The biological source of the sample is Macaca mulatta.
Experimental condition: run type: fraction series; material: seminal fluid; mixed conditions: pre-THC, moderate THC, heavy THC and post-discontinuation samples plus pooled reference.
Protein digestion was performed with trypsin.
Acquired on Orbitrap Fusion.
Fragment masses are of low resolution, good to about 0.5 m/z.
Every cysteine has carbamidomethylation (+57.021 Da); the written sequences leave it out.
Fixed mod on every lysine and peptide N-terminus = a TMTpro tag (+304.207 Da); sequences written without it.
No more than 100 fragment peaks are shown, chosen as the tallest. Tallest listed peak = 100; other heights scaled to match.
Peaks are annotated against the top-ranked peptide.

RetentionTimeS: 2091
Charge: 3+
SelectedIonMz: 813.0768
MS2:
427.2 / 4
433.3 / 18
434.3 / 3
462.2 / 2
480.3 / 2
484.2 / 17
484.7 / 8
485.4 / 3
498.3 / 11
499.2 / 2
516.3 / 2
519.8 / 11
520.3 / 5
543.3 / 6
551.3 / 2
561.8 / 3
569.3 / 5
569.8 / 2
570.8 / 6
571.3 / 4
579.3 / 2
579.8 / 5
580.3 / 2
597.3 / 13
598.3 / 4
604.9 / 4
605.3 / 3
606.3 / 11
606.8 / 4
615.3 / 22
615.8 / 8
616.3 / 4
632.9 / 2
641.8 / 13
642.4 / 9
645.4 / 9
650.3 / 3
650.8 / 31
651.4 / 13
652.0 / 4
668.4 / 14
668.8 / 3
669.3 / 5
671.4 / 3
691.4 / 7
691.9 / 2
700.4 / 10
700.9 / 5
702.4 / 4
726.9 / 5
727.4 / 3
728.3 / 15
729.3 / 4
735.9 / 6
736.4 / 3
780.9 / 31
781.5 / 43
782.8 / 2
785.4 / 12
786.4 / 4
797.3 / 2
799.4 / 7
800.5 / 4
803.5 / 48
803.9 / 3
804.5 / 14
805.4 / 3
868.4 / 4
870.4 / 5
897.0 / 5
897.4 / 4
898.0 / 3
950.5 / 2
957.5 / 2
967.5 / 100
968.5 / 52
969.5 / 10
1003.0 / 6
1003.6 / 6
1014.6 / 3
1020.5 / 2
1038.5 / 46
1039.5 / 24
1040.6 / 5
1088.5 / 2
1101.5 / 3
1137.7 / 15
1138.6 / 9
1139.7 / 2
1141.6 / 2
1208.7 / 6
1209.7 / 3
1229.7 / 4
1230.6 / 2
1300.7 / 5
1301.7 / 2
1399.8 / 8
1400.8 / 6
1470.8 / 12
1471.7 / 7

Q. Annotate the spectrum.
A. 543.3: y5 | 671.4: y6 +Q | 728.3: y7 +G | 799.4: y8 +A | 870.4: y9 +A | 967.5: y10 +P | 484.2: y10²⁺ | 1038.5: y11 +A | 519.8: y11²⁺ | 1137.7: y12 +V | 569.3: y12²⁺ | 1208.7: y13 +A | 604.9: y13²⁺ | 668.8: y15²⁺ +GA | 897.0: y21²⁺ | 433.3: b1 +Q | 645.4: b3 +PD | 702.4: b4 +G | 803.5: b5 +T | 957.5: b7 +PG | 1014.6: b8 +G | 1101.5: b9 +S | 1229.7: b11 +GA | 615.3: b11²⁺ | 1300.7: b12 +A | 650.8: b12²⁺ | 1399.8: b13 +V | 700.4: b13²⁺ | 1470.8: b14 +A | 735.9: b14²⁺ | 1088.5: b22²⁺ | 950.5: y10-NH3 | 785.4: b5-H2O | 1141.6: b10-NH3 | 641.8: b12-H2O²⁺ | 434.3: b1 isotope | 729.3: y7 isotope | 800.5: y8 isotope | 968.5: y10 isotope | 1039.5: y11 isotope | 1138.6: y12 isotope | 1209.7: y13 isotope | 1230.6: b11 isotope | 1301.7: b12 isotope | 1400.8: b13 isotope | 1471.7: b14 isotope

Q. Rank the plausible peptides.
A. QPDGTPGGSGAAVAPAAGQGSHSR (99%)

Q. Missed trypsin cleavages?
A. Zero.

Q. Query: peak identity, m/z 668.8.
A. The ion at m/z 668.8 is y15²⁺, corresponding to the last 15 residues (GAAVAPAAGQGSHSR), charge 2+.